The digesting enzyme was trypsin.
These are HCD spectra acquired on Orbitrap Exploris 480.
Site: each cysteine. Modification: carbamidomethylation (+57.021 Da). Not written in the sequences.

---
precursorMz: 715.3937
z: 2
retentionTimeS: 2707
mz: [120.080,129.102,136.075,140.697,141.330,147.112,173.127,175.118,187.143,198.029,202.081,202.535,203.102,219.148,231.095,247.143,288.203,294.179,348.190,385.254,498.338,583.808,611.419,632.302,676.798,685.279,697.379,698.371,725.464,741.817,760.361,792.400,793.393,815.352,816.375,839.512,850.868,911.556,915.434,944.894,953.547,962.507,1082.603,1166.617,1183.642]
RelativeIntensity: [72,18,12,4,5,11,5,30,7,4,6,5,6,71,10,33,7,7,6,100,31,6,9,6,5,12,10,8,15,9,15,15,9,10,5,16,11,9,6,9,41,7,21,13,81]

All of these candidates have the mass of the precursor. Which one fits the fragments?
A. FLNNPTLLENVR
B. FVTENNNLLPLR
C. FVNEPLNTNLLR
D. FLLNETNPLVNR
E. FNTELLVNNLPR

The peptide is FVTENNNLLPLR (B). The counts of b and y ions that match are 1 for A, 12 for B, 4 for C, 1 for D and 2 for E.

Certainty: firm
Assignments: 175.118 is y1 +R, 288.203 is y2 +L, 385.254 is y3 +P, 498.338 is y4 +L, 611.419 is y5 +L, 725.464 is y6 +N, 839.512 is y7 +N, 953.547 is y8 +N, 1082.603 is y9 +E, 1183.642 is y10 +T, 247.143 is b2 +FV, 348.190 is b3 +T, 1166.617 is y10-NH3, 583.808 is y10-NH3++, 219.148 is a2, 203.102 is internal TE-CO, 231.095 is internal TE, 120.080 is F immonium